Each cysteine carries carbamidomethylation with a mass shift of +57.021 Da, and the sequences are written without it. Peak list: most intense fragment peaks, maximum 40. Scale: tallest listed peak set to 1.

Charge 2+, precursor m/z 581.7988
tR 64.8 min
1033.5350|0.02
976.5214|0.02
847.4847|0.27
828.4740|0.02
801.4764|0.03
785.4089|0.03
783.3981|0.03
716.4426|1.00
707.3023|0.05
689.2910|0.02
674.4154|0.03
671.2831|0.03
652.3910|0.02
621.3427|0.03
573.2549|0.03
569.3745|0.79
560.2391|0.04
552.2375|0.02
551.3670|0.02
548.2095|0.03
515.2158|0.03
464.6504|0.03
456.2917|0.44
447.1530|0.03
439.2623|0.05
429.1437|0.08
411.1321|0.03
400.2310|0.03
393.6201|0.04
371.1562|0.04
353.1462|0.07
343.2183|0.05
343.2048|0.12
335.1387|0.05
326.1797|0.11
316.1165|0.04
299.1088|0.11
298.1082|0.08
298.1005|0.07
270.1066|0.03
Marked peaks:
* 343.2048 = y3 +PAR
* 456.2917 = y4 +L
* 569.3745 = y5 +L
* 716.4426 = y6 +F
* 847.4847 = y7 +M
* 976.5214 = y8 +E
* 1033.5350 = y9 +G
* 316.1165 = b3 +EGE
* 447.1530 = b4 +M
* 707.3023 = b6 +FL
* 326.1797 = y3-17
* 439.2623 = y4-17
* 298.1005 = b3-18
* 429.1437 = b4-18
* 689.2910 = b6-18
Match: EGEMFLLPAR
Posterior probability: 99%
PTMs: none; Elemental formula: C52H83N13O15S; Calculated mass: 1161.5852 Da; Residues whose order the peaks leave open: P8-R10

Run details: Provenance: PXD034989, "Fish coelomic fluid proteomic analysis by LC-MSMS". The enzyme used for digestion was trypsin. Data acquired on timsTOF Pro.